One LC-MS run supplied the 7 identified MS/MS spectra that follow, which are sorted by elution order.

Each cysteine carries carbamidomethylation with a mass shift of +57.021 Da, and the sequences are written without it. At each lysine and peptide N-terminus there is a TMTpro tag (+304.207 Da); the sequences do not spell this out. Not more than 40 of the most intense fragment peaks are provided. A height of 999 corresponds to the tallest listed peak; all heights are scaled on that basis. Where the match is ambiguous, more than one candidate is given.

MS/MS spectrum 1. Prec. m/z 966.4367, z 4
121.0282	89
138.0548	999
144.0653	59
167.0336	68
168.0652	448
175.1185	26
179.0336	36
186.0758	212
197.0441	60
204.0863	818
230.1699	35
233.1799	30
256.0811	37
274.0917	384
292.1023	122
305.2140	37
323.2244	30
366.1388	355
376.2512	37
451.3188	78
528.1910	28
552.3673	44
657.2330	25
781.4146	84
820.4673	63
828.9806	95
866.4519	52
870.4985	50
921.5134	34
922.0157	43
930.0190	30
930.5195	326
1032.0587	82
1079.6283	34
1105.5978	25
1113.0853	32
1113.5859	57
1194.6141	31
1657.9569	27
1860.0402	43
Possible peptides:
#1 AFGSNPN[Glycan:HexNAc4Hex5NeuAc2]LTK selected as M+1 - 90%
Bond coverage: 4 of 9
Interpreted peaks:
138.0548  ox HexNAc fragment
144.0653  ox HexNAc fragment
168.0652  ox HexNAc-2H2O
186.0758  ox HexNAc-H2O
204.0863  ox HexNAc
274.0917  ox NeuAc-H2O
292.1023  ox NeuAc
305.2140  intact tag
366.1388  ox HexHexNAc
376.2512  b1
451.3188  y1
528.1910  ox Hex2HexNAc
552.3673  y2
657.2330  ox HexHexNAcNeuAc
781.4146  b5
828.9806  Y0^2
930.5195  Y1^2
1032.0587  Y2^2
1105.5978  b8
1113.0853  Y3^2
1113.5859  Y3^2 M+1
1860.0402  Y1

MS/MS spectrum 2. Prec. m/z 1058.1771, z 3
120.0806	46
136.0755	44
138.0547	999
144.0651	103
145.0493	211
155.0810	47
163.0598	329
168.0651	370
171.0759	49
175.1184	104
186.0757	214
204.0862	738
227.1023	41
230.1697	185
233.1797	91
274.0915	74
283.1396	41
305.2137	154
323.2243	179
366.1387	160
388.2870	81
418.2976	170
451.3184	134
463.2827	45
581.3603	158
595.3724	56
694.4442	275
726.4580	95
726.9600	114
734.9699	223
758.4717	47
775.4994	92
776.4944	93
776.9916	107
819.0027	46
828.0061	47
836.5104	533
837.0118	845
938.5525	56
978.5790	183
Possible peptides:
#1 IYIPLN[Glycan:HexNAc2Hex8]K selected as M+1 - 90%
Bond coverage: 4 of 6
Interpreted peaks:
136.0755  immonium Y
138.0547  ox HexNAc fragment
144.0651  ox HexNAc fragment
168.0651  ox HexNAc-2H2O
186.0757  ox HexNAc-H2O
204.0862  ox HexNAc
305.2137  intact tag
366.1387  ox HexHexNAc
418.2976  b1
451.3184  y1
581.3603  b2
694.4442  b3
734.9699  Y0^2
758.4717  y4-NH3
775.4994  y4
836.5104  Y1^2
837.0118  Y1^2 M+1

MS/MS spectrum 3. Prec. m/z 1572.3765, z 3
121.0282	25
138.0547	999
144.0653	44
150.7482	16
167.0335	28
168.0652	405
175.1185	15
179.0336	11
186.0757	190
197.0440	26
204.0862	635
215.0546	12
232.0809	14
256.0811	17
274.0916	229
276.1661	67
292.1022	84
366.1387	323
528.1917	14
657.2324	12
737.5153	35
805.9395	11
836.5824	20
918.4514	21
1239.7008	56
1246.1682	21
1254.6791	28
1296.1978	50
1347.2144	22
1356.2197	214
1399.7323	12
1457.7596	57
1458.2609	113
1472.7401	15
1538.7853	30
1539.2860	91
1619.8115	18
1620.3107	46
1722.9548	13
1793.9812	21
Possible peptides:
#1 KVCQDCPLLAPLN[Glycan:HexNAc4Hex5NeuAc2]DTR selected as M+2 - 90%
Bond coverage: 8 of 15
Interpreted peaks:
138.0547  ox HexNAc fragment
144.0653  ox HexNAc fragment
168.0652  ox HexNAc-2H2O
175.1185  y1
186.0757  ox HexNAc-H2O
204.0862  ox HexNAc
274.0916  ox NeuAc-H2O
276.1661  y2
292.1022  ox NeuAc
366.1387  ox HexHexNAc
528.1917  ox Hex2HexNAc
657.2324  ox HexHexNAcNeuAc
737.5153  b1
836.5824  b2
1239.7008  b5
1254.6791  Y0^2
1356.2197  Y1^2
1399.7323  b6
1457.7596  Y2^2
1458.2609  Y2^2 M+1
1538.7853  Y3^2
1539.2860  Y3^2 M+1
1619.8115  Y4^2
1620.3107  Y4^2 M+1
1722.9548  b9
1793.9812  b10

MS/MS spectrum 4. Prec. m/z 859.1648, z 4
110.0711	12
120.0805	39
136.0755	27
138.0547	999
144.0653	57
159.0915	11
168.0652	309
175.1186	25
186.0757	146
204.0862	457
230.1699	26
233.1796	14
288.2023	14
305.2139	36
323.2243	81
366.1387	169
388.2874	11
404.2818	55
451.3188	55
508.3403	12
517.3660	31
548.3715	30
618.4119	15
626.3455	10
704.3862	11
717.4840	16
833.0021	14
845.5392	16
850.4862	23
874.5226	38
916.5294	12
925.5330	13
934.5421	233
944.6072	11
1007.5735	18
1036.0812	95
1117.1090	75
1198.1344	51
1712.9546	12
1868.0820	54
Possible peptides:
#1 VITVQVAN[Glycan:HexNAc4Hex5Fuc1]FTLR - 90%
Bond coverage: 8 of 11
Interpreted peaks:
120.0805  immonium F
138.0547  ox HexNAc fragment
144.0653  ox HexNAc fragment
168.0652  ox HexNAc-2H2O
175.1186  y1
186.0757  ox HexNAc-H2O
204.0862  ox HexNAc
288.2023  y2
305.2139  intact tag
366.1387  ox HexHexNAc
404.2818  b1
517.3660  b2
618.4119  b3
717.4840  b4
833.0021  Y0^2
845.5392  b5
934.5421  Y1^2
944.6072  b6
1007.5735  Y1+Fuc^2
1036.0812  Y2^2
1117.1090  Y3^2
1198.1344  Y4^2
1868.0820  Y1

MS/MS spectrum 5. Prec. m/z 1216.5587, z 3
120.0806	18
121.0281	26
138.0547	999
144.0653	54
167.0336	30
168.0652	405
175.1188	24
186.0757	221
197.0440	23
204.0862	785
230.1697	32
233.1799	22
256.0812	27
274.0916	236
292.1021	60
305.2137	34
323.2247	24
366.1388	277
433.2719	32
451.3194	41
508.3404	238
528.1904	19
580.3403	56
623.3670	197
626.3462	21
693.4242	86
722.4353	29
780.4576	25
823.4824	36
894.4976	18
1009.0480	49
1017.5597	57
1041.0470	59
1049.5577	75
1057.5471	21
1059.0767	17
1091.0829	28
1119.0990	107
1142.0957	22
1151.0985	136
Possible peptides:
#1 GAFISN[Glycan:HexNAc3Hex4NeuAc1]FSM[Oxidation]TVDGK selected as M+1 - 90%
Bond coverage: 11 of 13
Interpreted peaks:
120.0806  immonium F
138.0547  ox HexNAc fragment
144.0653  ox HexNAc fragment
168.0652  ox HexNAc-2H2O
186.0757  ox HexNAc-H2O
204.0862  ox HexNAc
274.0916  ox NeuAc-H2O
292.1021  ox NeuAc
305.2137  intact tag
366.1388  ox HexHexNAc
433.2719  b2
451.3194  y1
508.3404  y2
528.1904  ox Hex2HexNAc
580.3403  b3
623.3670  y3
693.4242  b4
722.4353  y4
780.4576  b5
823.4824  y5
894.4976  b6
1049.5577  Y0^2
1057.5471  y7
1151.0985  Y1^2

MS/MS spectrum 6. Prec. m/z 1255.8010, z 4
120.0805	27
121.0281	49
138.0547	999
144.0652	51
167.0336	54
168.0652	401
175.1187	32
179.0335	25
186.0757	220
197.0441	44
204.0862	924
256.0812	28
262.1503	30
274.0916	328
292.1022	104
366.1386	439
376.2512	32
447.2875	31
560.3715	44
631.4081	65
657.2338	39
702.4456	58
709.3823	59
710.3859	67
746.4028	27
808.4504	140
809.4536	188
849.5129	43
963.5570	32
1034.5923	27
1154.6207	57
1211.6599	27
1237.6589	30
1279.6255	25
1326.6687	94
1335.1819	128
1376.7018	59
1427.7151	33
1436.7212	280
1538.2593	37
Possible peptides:
#1 AALAAFNAQNNGSNFQLEEISR plus an N-glycan near 2351 Da; its composition is open - 90%
Interpreted peaks:
120.0805  immonium F
138.0547  ox HexNAc fragment
144.0652  ox HexNAc fragment
168.0652  ox HexNAc-2H2O
175.1187  y1
186.0757  ox HexNAc-H2O
204.0862  ox HexNAc
262.1503  y2
366.1386  ox HexHexNAc
376.2512  b1
447.2875  b2
560.3715  b3
631.4081  b4
702.4456  b5
746.4028  y6
849.5129  b6
963.5570  b7
1034.5923  b8
1279.6255  y11
1335.1819  Y0^2
1436.7212  Y1^2
1538.2593  Y2^2

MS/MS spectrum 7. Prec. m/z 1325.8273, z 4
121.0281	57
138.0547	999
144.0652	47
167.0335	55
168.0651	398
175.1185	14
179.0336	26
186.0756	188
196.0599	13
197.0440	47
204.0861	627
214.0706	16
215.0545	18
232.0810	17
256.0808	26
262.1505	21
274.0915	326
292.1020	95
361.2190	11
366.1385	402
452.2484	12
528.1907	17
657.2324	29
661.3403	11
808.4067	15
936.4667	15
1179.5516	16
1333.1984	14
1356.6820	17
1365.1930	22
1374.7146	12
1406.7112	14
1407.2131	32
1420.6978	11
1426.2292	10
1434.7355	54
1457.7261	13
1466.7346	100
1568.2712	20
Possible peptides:
#1 M[Oxidation]LN[Glycan:HexNAc5Hex6NeuAc2]TSSLLEQLNEQFNWVSR selected as M+1 - 90%
Bond coverage: 9 of 19
Interpreted peaks:
138.0547  ox HexNAc fragment
144.0652  ox HexNAc fragment
168.0651  ox HexNAc-2H2O
175.1185  y1
186.0756  ox HexNAc-H2O
204.0861  ox HexNAc
262.1505  y2
274.0915  ox NeuAc-H2O
292.1020  ox NeuAc
361.2190  y3
366.1385  ox HexHexNAc
452.2484  b1
528.1907  ox Hex2HexNAc
657.2324  ox HexHexNAcNeuAc
661.3403  y5
808.4067  y6
936.4667  y7
1179.5516  y9
1365.1930  Y0^2
1420.6978  y11
1466.7346  Y1^2
1568.2712  Y2^2

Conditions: Taxonomy: Homo sapiens. For digestion, trypsin was used. Mass spectrometer: Orbitrap Exploris 480. Fragmentation method: HCD.